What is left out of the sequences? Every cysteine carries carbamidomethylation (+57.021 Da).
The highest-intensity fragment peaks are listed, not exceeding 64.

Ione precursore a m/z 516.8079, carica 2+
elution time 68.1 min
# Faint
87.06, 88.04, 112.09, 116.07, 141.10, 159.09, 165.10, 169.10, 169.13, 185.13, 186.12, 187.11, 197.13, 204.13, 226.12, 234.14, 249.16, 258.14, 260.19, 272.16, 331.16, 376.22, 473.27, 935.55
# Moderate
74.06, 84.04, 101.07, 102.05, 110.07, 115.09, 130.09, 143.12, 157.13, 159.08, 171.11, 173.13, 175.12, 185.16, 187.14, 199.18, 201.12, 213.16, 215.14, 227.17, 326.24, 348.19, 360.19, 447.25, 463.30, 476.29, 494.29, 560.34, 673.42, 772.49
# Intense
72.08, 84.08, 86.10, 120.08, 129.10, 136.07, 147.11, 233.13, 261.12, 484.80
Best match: PYVLIVNSK, probability 0.99
Monoisotopic mass: 1031.6015 Da; Matched intensity: 64%; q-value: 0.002; Neutral mass: 1031.601 Da; Order not fixed by the main ion series: none
Fragment annotation:
m/z 72.08: Imm-V
m/z 84.08: Imm-K-NH3
m/z 86.10: Imm-L/I
m/z 87.06: Imm-N
m/z 129.10: y1-H2O
m/z 130.09: y1-NH3
m/z 136.07: Imm-Y
m/z 147.11: y1
m/z 185.16: internal-VL-CO
m/z 199.18: internal-LI-CO
m/z 213.16: internal-VL
m/z 227.17: internal-LI
m/z 233.13: a2
m/z 234.14: y2
m/z 261.12: b2
m/z 272.16: y5-NH3^2
m/z 326.24: internal-VLI
m/z 331.16: y3-NH3
m/z 348.19: y3
m/z 360.19: b3
m/z 376.22: internal-YVL
m/z 447.25: y4
m/z 473.27: b4
m/z 560.34: y5
m/z 673.42: y6
m/z 772.49: y7
m/z 935.55: y8

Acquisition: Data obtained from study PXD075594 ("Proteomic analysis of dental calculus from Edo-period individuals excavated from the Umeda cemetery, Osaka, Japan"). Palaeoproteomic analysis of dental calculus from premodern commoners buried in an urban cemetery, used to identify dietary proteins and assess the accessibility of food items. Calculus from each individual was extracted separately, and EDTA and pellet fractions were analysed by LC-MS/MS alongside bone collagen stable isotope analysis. The sample: organism: Homo sapiens; material: dental calculus (archaeological). The digest was prepared with trypsin. The mass spectrometer used was Q Exactive Plus, with HCD as the fragmentation method.